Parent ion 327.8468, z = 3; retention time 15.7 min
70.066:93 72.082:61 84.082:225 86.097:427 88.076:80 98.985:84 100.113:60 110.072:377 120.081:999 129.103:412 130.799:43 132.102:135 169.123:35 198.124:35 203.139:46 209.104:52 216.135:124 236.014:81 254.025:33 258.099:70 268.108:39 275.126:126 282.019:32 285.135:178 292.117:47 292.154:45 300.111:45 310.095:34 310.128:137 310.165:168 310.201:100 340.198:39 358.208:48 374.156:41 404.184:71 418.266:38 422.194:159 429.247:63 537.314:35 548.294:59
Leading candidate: FHHAASKAL (prob. 99%)
PTMs: none | Monoisotopic mass: 980.5192 Da | Share of listed intensity explained: 62% | Bond coverage: 5 of 8 | Organism: Homo sapiens | Precursor neutral mass: 980.519 Da | Stretches of unproven order: F1-H2, S6-K7
Fragment assignments: 132.102 -> y1, 203.139 -> y2, 418.266 -> y4, 285.135 -> b2, 422.194 -> b3, 340.198 -> y7-H2O(2+), 404.184 -> b3-H2O, 198.124 -> int SK-H2O, 209.104 -> int HA, 216.135 -> int SK, 275.126 -> int HH, 358.208 -> int AASK, 84.082 -> imm. K-NH3, 86.097 -> imm. L/I, 110.072 -> imm. H, 120.081 -> imm. F

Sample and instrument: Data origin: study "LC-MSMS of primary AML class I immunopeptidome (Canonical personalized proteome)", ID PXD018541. Organism of origin: Homo sapiens. Experimental condition: material: leukemic blasts; clinical group: acute myeloid leukemia; extract: MHC class I peptides. There was no protease digestion in this experiment. Acquisition was done on Q Exactive HF.